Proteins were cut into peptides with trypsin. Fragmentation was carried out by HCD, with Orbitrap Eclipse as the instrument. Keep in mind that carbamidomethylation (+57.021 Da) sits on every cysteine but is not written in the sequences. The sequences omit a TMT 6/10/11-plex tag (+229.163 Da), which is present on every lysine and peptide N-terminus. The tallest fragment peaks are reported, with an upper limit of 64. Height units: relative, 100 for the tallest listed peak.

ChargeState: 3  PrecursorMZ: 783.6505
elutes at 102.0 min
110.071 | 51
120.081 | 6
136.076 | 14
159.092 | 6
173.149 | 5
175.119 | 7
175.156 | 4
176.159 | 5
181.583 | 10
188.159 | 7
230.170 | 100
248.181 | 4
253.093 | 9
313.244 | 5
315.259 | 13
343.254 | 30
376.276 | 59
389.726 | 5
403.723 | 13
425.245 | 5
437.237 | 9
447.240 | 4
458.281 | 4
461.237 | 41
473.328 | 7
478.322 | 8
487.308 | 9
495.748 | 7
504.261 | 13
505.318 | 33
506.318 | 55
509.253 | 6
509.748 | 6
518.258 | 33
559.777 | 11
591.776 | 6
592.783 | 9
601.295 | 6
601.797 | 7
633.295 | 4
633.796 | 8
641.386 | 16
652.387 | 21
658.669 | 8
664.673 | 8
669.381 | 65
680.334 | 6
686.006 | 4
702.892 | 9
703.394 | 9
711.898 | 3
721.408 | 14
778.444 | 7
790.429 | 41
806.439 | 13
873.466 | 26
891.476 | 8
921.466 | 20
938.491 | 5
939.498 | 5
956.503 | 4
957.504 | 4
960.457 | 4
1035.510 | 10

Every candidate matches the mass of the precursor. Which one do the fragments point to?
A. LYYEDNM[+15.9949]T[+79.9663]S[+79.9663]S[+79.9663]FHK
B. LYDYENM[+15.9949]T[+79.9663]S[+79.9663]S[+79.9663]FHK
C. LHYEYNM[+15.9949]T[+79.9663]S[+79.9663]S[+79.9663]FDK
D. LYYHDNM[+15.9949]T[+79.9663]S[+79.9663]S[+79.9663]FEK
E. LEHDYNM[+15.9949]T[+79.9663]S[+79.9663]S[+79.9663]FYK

Selected: D, LYYHDNM[+15.9949]T[+79.9663]S[+79.9663]S[+79.9663]FEK.

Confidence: confident
Identified fragments: imm. H 110.07 | imm. F 120.08 | imm. Y 136.08 | tag ion 230.17 | int. HD 253.09 | a1 315.26 | b1 343.25 | y1 376.28 | b4 2+ 403.72 | b5 2+ 461.24 | a2 478.32 | y2-H2O 487.31 | y2 505.32 | b2 506.32 | b6-H2O 2+ 509.25 | b6-NH3 2+ 509.75 | b6 2+ 518.26 | b7 2+ 591.78 | b8-H3PO4 2+ 633.30 | a3 641.39 | y3 652.39 | b3 669.38 | y4-H3PO4 721.41 | a4 778.44 | b4 806.44 | b5 921.47 | b6 1035.51